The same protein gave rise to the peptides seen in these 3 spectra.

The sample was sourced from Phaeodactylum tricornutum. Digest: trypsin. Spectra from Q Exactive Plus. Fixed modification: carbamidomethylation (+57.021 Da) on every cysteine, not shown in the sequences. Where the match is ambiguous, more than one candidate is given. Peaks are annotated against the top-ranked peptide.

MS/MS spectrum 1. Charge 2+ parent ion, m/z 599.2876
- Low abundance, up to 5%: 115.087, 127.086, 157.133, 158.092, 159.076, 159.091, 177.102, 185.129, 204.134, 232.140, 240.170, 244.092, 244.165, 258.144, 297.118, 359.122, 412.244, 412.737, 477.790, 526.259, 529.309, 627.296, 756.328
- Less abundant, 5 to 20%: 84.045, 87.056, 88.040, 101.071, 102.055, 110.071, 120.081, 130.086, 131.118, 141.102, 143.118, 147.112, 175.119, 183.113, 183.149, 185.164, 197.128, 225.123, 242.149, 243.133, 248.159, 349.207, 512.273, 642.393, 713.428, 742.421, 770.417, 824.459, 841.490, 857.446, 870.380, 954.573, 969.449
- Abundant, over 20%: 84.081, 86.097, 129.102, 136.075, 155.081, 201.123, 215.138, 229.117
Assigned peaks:
mz,ion
84.045,immonium E-H2O
84.081,immonium K-NH3
86.097,immonium L/I
87.056,immonium N
88.040,a1
102.055,immonium E
129.102,y1-H2O
130.086,y1-NH3
136.075,immonium Y
147.112,y1
201.123,a2
229.117,b2
248.159,y2
349.207,y3
512.273,y4
627.296,y5
870.380,y7
969.449,y8
Proposed peptide: DLVNEDYTTK (confidence 0.99)
Likely co-fragmented peptide: EILQALERPK (2+, m/z 598.85): b2 243.133, y2 244.165, y4 529.309, y5 642.393, y6 713.428, y7 841.490, y8 954.573

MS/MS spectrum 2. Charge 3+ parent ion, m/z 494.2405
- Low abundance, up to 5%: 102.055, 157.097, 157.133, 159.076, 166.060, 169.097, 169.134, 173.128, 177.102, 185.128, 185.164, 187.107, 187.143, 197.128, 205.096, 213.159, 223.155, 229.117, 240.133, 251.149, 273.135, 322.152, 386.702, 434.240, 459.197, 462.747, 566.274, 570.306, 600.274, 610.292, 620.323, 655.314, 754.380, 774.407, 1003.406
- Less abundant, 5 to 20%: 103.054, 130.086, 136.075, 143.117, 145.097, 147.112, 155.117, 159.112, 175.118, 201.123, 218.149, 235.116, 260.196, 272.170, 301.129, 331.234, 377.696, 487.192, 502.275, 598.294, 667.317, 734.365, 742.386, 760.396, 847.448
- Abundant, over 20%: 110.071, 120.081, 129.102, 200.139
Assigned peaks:
mz,ion
102.055,immonium E
110.071,immonium H
120.081,immonium F
129.102,y1-H2O
130.086,y1-NH3
136.075,immonium Y
147.112,y1
157.133,int LA-CO
177.102,a2
185.128,int LA
200.139,y2-H2O
201.123,y2-NH3
205.096,b2
218.149,y2
223.155,int HI-CO
229.117,int DL
251.149,int HI
273.135,int YH-CO
301.129,int YH
331.234,y3
487.192,int GEYH
620.323,y6
667.317,y12++
734.365,y7
847.448,y8
Proposed peptide: FGEYHINSSDLAK (confidence 0.99)

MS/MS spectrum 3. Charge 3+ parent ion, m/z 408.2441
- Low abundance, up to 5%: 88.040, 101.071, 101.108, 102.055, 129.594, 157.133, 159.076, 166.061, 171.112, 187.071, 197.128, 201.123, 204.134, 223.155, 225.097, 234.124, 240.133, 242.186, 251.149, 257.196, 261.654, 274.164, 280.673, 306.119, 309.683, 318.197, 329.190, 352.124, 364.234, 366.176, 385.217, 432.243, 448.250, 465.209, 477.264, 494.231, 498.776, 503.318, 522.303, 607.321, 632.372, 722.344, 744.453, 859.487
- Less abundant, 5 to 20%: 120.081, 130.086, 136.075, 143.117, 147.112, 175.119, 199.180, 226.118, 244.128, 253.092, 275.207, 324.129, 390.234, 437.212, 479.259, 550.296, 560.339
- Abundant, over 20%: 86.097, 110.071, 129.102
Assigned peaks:
mz,ion
86.097,immonium L/I
88.040,immonium D
101.108,immonium K
110.071,immonium H
129.102,y1-H2O
129.594,y2-NH3++
130.086,y1-NH3
143.117,int IG-CO
147.112,y1
159.076,int DA-CO
171.112,int IG
187.071,int DA
199.180,a2
223.155,int LH-CO
225.097,int HD-CO
240.133,b4++
244.128,int DK
251.149,int LH
253.092,int HD
257.196,y2-H2O
275.207,y2
280.673,y5++
324.129,int HDA
364.234,b3
366.176,int LHD
390.234,y3
437.212,int LHDA
479.259,b4
498.776,y9++
503.318,y4
522.303,a5
550.296,b5
560.339,y5
744.453,y7
859.487,y8
Proposed peptide: LLHDAIGLDKK (confidence 0.99)

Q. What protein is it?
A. glutamate synthase (ferredoxin) (PHATRDRAFT_56605, B7FPU3).